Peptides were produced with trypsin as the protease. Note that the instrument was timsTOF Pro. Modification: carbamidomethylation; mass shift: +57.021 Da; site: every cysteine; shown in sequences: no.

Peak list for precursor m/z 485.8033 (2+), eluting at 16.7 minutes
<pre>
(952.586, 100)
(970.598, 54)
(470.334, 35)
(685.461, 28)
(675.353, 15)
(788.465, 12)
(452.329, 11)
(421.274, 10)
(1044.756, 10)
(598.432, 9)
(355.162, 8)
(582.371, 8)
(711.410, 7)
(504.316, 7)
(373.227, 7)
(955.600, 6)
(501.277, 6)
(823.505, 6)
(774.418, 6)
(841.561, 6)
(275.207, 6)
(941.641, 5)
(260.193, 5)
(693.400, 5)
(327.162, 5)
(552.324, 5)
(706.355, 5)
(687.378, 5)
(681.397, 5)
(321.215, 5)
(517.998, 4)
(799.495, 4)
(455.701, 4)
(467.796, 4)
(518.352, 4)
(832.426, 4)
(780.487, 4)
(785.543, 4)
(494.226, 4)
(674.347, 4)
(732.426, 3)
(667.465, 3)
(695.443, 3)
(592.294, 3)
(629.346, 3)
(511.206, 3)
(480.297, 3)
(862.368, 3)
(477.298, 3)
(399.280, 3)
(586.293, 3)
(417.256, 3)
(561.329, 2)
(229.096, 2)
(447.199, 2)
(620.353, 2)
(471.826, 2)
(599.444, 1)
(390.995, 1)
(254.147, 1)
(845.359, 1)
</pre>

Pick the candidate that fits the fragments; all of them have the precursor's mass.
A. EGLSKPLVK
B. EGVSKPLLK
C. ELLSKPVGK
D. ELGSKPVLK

Option B, EGVSKPLLK.

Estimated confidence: secure
Ion assignments:
- y2+, 260.193
- y4+, 470.334
- y5+, 598.432
- y6+, 685.461
- y8+, 841.561
- y8++, 421.274
- b7+, 711.410
- b4-H2O+, 355.162
- b7-H2O+, 693.400
- precursor+, 970.598